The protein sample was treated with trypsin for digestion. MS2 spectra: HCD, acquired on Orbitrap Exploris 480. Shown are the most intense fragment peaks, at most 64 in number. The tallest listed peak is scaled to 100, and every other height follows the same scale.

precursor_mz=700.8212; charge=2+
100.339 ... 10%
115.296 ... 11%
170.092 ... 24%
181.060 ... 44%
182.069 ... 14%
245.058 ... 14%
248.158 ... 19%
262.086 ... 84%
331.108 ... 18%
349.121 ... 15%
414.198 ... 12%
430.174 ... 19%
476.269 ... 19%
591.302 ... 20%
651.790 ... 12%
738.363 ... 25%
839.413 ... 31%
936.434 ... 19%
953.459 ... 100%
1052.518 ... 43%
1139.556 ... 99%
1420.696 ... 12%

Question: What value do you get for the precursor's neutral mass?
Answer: A neutral mass of 1399.628 Da follows from (m/z − 1.00728) × 2.

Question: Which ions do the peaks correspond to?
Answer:
m/z 953.459: y8
m/z 1139.556: y10
m/z 262.086: b2
m/z 1052.518: y9
m/z 839.413: y7
m/z 738.363: y6
m/z 591.302: y5
m/z 430.174: b4-H2O
m/z 476.269: y4
m/z 936.434: y8-NH3
m/z 248.158: y2
m/z 331.108: b3-H2O
m/z 349.121: b3
m/z 245.058: b2-NH3

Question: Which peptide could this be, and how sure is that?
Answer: NM[+15.9949]SVNTFDEVTK [99%]

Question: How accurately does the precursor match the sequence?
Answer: m/z calculated: 700.8217. Resulting error: -0.8 ppm.

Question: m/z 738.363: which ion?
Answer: The peak at m/z 738.363 is the ion y6, which here means the last 6 residues (FDEVTK), charge 1+.

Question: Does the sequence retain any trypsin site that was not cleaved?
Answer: No missed cleavages.